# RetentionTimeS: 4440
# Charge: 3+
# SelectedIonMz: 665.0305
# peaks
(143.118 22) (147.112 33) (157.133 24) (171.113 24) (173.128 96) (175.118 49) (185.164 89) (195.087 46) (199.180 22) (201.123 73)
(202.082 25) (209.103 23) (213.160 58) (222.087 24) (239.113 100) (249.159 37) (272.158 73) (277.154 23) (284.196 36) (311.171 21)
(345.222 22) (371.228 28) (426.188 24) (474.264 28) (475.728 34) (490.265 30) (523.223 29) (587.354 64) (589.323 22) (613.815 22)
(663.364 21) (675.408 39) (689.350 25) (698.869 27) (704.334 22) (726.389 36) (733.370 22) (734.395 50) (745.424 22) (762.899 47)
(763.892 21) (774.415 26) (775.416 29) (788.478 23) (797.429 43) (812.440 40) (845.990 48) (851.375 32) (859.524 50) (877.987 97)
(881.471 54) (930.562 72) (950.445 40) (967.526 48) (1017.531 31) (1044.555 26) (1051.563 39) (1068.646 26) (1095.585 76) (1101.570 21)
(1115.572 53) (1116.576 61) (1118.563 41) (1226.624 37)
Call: THPPAAEM[Oxidation]VLAAITALKDK
Probability correct: 99%
Other contenders: -
Mods: oxidation on M8
Molecular formula: C88H149N23O27S
Precursor mass error: -0.9 ppm
Intensity explained: 26%
Bonds covered: 10 of 18
Neutral mass: 1992.070 Da
Fragment annotation: 147.11 [y1], 239.11 [b2], 284.20 [int. VLA], 426.19 [b8++], 475.73 [b9++], 675.41 [y6], 704.33 [b7], 745.42 [y14++], 788.48 [y7], 845.99 [y17-CH4SO++], 851.38 [b8], 859.52 [y8], 877.99 [y17++], 930.56 [y9], 950.45 [b9]

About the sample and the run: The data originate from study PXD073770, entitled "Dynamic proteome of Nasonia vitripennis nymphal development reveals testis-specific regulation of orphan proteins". Source species: Nasonia vitripennis. The enzyme used for digestion was trypsin. The data come from Q Exactive HF.